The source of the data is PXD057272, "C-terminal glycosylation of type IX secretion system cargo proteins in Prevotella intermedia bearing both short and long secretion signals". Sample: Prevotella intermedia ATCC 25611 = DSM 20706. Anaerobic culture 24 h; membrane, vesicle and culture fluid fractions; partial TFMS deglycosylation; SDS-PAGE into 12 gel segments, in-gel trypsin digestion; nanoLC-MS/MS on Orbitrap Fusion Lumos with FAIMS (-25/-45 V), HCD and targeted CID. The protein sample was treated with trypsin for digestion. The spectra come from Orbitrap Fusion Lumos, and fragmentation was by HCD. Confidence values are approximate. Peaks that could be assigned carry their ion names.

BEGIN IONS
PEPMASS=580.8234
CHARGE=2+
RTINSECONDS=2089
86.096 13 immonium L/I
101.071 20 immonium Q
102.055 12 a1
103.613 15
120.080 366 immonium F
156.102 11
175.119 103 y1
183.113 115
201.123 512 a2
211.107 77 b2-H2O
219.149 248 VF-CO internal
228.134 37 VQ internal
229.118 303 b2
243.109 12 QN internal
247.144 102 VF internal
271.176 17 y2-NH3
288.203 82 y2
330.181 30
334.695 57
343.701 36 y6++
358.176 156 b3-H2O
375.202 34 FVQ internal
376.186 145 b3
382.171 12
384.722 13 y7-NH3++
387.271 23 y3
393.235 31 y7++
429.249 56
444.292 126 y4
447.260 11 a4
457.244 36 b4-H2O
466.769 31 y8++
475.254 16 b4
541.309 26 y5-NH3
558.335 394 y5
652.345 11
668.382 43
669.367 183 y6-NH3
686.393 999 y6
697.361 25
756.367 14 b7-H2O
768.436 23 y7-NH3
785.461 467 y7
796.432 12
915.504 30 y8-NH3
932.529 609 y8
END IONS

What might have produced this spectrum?
EVFVQNGVIR, 99%

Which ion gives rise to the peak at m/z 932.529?
For m/z 932.529, the assignment is y8: the last 8 residues (FVQNGVIR), charge 1+.

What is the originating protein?
Hemin-binding protein (CTI18_01350, A0A2G8I972), residues 501 to 510.

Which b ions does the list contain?
b2, b3 and b4.